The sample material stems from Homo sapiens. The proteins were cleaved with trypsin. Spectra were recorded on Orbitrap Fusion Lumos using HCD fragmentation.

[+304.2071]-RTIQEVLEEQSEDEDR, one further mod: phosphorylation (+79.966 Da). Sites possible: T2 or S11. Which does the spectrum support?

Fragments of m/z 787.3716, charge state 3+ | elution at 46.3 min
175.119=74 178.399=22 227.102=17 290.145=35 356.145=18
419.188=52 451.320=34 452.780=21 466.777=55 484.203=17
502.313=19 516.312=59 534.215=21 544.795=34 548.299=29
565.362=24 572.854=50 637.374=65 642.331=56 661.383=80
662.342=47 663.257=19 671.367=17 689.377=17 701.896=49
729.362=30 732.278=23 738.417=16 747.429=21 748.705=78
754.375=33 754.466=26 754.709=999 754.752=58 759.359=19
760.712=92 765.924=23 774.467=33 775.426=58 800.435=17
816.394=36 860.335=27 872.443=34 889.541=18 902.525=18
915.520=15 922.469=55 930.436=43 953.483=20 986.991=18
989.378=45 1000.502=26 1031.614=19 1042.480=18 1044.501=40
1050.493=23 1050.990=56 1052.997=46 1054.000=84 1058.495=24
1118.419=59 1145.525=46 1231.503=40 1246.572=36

The peptide is [+304.2071]-RTIQEVLEEQS[+79.9663]EDEDR; the site is S11. Compatible with b5++ at 466.777, b6++ at 516.312 and b8++ at 637.374: S11. Not compatible: T2.

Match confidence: 99%
Fragment annotation: y1 (175.12) | y2 (290.15) | y3 (419.19) | b5++ (466.78) | b6++ (516.31) | y4 (534.22) | b7++ (572.85) | b8++ (637.37) | y5 (663.26) | b9++ (701.90) | y6-H3PO4 (732.28) | parent-H3PO4+++ (754.71) | b10++ (765.92) | b11-H3PO4++ (800.44) | y7-H3PO4 (860.34) | b5-NH3 (915.52) | b13-H3PO4++ (922.47) | b14-H3PO4++ (986.99) | y8-H3PO4 (989.38) | b6 (1031.61) | b15-H3PO4++ (1044.50) | y9-H3PO4 (1118.42) | y10-H3PO4 (1231.50)